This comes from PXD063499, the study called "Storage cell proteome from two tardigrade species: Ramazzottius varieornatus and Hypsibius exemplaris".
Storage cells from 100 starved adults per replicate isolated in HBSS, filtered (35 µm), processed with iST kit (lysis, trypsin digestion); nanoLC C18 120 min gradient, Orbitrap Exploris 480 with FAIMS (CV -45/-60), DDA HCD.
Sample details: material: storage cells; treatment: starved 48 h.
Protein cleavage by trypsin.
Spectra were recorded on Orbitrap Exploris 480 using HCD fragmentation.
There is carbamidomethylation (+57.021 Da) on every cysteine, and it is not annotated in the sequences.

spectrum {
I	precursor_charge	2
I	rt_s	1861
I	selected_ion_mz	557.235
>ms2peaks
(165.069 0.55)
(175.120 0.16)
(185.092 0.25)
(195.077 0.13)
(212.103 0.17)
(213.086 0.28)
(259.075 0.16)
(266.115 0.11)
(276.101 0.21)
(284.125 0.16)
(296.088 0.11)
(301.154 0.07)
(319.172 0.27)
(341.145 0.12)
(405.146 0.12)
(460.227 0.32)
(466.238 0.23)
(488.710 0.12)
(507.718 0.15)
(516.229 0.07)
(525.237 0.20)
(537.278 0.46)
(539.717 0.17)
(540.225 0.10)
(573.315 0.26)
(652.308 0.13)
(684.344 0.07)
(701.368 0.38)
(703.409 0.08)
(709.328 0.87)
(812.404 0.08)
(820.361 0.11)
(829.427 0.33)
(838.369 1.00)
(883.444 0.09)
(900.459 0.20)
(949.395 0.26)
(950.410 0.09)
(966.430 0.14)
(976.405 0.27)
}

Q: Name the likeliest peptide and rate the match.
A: {"M[Oxidation]QEGDAFGSR": "99%"}

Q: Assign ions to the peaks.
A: y(1) 175.120; b(2)-CH4SO 212.103; b(2)-NH3 259.075; b(2) 276.101; y(3) 319.172; b(3)-CH4SO 341.145; b(3) 405.146; y(4) 466.238; precursor-CH4SO^2 525.237; y(5) 537.278; y(6) 652.308; y(7) 709.328; y(8)-H2O 820.361; y(8) 838.369; y(9)-NH3 949.395; y(9) 966.430
Looks chimeric with: DPAQQLGNNR, 2+, precursor 556.78. Ions: b(2) 213.086; b(3) 284.125; y(4) 460.227; y(5) 573.315; y(6) 701.368; y(7) 829.427